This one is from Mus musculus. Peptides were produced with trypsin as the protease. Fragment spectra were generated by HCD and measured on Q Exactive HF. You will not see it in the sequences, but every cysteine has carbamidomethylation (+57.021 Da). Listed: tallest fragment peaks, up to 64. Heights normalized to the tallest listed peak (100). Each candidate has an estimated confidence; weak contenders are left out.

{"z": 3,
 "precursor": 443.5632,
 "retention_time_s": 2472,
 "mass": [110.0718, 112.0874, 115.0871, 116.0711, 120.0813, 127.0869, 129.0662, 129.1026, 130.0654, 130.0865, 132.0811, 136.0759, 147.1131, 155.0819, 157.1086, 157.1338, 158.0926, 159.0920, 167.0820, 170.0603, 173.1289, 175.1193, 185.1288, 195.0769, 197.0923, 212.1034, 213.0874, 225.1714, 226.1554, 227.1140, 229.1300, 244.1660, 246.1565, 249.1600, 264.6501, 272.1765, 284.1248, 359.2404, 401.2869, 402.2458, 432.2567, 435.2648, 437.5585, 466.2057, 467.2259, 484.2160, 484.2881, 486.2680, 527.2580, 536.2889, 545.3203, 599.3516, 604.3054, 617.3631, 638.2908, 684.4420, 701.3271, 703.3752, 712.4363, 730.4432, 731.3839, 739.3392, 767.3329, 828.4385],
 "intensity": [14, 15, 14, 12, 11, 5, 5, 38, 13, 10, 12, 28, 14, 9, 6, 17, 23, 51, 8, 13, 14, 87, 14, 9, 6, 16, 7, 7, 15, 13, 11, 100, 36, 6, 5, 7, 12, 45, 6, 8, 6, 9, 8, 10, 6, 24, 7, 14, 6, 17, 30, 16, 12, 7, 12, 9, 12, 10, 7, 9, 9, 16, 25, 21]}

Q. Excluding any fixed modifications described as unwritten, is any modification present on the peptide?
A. Negative.

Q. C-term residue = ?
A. Arginine, written R.

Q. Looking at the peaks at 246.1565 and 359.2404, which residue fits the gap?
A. Taking the difference yields 113.0839, in agreement with leucine or isoleucine (L/I), residue mass 113.0841.

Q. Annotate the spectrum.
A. y1 (175.1193) | immonium W (159.0920) | y3 (359.2404) | y2 (246.1565) | y4 (545.3203) | b7-NH3 (767.3329) | b4-NH3 (484.2160) | y1-NH3 (158.0926) | y7 (828.4385) | y9 2+ (536.2889) | immonium R-NH3 (112.0874) | int. PGE (284.1248) | b6-NH3 (638.2908) | y2-NH3 (229.1300) | y6 (731.3839) | precursor-H2O 3+ (437.5585) | y1-H2O (157.1086) | y4-NH3 2+ (264.6501)

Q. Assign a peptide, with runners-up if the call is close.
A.
1. QESRPGEWLAR (high, 99%)